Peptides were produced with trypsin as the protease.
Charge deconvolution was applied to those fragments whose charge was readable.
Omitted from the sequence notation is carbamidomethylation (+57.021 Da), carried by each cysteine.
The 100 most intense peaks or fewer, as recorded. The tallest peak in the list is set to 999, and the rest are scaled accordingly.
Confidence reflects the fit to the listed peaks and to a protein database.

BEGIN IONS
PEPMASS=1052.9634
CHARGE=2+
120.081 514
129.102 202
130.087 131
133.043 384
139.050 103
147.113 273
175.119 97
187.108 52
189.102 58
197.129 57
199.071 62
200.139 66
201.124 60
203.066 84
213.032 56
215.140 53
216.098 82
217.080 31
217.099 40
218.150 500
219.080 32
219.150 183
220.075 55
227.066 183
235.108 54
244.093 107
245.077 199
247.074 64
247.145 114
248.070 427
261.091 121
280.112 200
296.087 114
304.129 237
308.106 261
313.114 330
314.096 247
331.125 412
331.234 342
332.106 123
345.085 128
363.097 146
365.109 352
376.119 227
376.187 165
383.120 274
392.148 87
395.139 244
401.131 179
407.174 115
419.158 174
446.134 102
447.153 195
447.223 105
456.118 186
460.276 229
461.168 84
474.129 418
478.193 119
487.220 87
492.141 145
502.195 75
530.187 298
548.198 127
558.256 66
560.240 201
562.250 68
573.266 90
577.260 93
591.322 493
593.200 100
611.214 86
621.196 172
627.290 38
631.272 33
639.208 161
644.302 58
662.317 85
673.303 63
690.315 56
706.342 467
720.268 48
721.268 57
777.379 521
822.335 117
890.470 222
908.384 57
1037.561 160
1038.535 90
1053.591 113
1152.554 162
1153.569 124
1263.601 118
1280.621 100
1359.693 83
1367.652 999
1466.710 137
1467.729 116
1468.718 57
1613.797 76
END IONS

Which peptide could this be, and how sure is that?
#1 EDSCFVSQDFLADMEIAK | 0.99

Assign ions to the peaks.
120.081: imm. F, 129.102: y1-H2O, 130.087: y1-NH3, 133.043: imm. C(cam), 147.113: y1, 187.108: VS internal, 200.139: y2-H2O, 201.124: y2-NH3, 203.066: DS internal, 216.098: SQ internal, 217.080: a2, 218.150: y2, 219.080: DM-CO internal, 219.150: FV-CO internal, 220.075: SC-CO internal, 227.066: b2-H2O, 244.093: QD internal, 245.077: b2, 247.074: DM internal, 247.145: FV internal, 248.070: SC internal, 261.091: ME internal, 280.112: CF-CO internal, 308.106: CF internal, 313.114: SQD-H2O internal, 314.096: b3-H2O, 331.125: SQD internal, 331.234: y3, 332.106: b3, 345.085: DSC-H2O internal, 363.097: DSC internal, 376.119: DME internal, 376.187: DFL internal, 395.139: SCF internal, 407.174: CFV internal, 447.153: ADME internal, 447.223: DFLA internal, 460.276: y4, 474.129: b4-H2O, 478.193: SQDF internal, 492.141: b4, 591.322: y5, 611.214: a5, 621.196: b5-H2O, 639.208: b5, 706.342: y6, 720.268: b6-H2O, 777.379: y7, 890.470: y8, 1152.554: y10, 1153.569: y10 iso1, 1263.601: y11-NH3, 1280.621: y11, 1367.652: y12, 1466.710: y13, 1467.729: y13 iso1, 1468.718: y13 iso2, 1613.797: y14

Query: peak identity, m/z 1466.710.
m/z: 1466.710 | Ion: y13 | Description: the last 13 residues (VSQDFLADMEIAK), charge 1+

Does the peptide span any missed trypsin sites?
None were missed.